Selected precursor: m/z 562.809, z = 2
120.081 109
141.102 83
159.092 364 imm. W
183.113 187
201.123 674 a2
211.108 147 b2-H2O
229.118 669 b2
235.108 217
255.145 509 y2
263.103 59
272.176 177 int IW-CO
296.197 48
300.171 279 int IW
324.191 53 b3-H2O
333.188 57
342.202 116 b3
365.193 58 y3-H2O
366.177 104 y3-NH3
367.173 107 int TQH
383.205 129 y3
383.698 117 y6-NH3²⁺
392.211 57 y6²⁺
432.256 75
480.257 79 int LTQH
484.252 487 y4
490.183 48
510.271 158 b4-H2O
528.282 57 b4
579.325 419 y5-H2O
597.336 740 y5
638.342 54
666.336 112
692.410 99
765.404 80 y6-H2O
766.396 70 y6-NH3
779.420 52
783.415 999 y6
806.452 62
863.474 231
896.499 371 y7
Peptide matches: {"EVIWLTQHV": 0.99}
PTMs: none
Calculated monoisotopic mass: 1123.6026 Da
Matched intensity: 82%
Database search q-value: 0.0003
Neutral mass: 1123.603 Da
Order taken from the database: E1-V2, H8-V9

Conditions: The sample derives from Homo sapiens. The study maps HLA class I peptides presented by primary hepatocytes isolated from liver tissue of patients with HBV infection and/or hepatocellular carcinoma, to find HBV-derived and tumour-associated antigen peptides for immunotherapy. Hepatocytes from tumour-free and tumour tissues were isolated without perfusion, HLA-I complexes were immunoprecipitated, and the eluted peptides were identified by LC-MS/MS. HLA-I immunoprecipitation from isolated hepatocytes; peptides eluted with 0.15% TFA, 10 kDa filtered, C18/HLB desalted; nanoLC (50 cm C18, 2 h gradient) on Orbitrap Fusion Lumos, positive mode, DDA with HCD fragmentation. Sample details: extract: HLA-I bound peptides (immunoprecipitation). Which protease was used? None; the peptides were measured undigested. MS instrument: Orbitrap Fusion Lumos | fragmentation: HCD.